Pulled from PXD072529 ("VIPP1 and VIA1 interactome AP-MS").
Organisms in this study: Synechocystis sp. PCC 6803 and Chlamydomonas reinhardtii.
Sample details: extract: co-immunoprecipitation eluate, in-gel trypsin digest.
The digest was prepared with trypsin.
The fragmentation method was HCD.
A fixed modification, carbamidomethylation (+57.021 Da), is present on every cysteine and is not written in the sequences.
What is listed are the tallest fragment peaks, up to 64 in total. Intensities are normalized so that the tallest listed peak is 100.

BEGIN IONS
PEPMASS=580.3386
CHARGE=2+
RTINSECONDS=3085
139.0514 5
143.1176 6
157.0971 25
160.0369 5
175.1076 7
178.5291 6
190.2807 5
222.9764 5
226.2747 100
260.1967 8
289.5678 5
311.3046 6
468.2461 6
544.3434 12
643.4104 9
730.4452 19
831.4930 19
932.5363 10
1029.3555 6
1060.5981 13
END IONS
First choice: VGATTSVVNAIK
How sure: almost certain, 99%
Next best: -
PTMs: none
Formula: C50H90N14O17
Error: +1.6 ppm
Intensity explained: 41%
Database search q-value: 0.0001
Protein: Uncharacterized protein (CHLRE_05g233305v5, A0A2K3DRU1)
Neutral mass: 1158.663 Da
Ion assignments:
m/z 157.0971: b2
m/z 260.1967: y2
m/z 544.3434: y5
m/z 643.4104: y6
m/z 730.4452: y7
m/z 831.4930: y8
m/z 932.5363: y9
m/z 1060.5981: y11